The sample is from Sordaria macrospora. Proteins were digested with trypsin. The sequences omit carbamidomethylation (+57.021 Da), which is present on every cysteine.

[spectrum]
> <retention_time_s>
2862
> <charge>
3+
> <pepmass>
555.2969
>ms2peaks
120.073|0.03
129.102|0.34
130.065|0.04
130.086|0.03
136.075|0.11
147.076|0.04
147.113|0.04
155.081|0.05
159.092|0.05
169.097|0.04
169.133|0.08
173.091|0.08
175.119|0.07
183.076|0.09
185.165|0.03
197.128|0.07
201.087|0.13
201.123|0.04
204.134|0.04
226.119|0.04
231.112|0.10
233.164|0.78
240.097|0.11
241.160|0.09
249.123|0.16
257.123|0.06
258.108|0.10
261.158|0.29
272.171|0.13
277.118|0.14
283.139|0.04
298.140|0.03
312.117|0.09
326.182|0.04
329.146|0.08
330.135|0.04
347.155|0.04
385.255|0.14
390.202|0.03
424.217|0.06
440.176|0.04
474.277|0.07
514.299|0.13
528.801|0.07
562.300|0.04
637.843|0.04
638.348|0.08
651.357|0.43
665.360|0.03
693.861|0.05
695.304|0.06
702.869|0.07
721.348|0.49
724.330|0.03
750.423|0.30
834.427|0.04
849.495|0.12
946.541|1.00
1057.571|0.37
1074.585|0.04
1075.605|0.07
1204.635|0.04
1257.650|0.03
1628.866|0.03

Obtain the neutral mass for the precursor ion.
Result 1662.869 Da; calc: (m/z − 1.00728) × 3.

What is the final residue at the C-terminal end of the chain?
Residue: arginine (R).

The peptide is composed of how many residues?
Peptide length = 14 residues.

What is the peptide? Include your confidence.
{"LFEAEQPVVHELPR": 0.99}

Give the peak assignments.
m/z 169.13: internal PV-CO
m/z 173.09: internal EA-CO
m/z 175.12: y1
m/z 183.08: internal EA-H2O
m/z 197.13: internal PV
m/z 201.09: internal EA
m/z 226.12: internal QP
m/z 233.16: a2
m/z 240.10: internal EQ-H2O
m/z 249.12: internal FE-CO
m/z 258.11: internal EQ
m/z 261.16: b2
m/z 272.17: y2
m/z 277.12: internal FE
m/z 326.18: y5++
m/z 329.15: internal AEQ
m/z 385.26: y3
m/z 390.20: b3
m/z 514.30: y4
m/z 528.80: y9-H2O++
m/z 562.30: internal PVVHE
m/z 637.84: y11++
m/z 651.36: y5
m/z 693.86: y12-NH3++
m/z 750.42: y6
m/z 849.50: y7
m/z 946.54: y8
m/z 1057.57: y9-NH3
m/z 1257.65: y11-NH3

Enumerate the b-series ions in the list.
b2 and b3.

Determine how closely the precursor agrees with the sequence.
Taking 555.2983 as the calculated m/z, the error equals -2.5 ppm.

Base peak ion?
m/z 946.541 is due to y8, that is, the last 8 residues (PVVHELPR), charge 1+.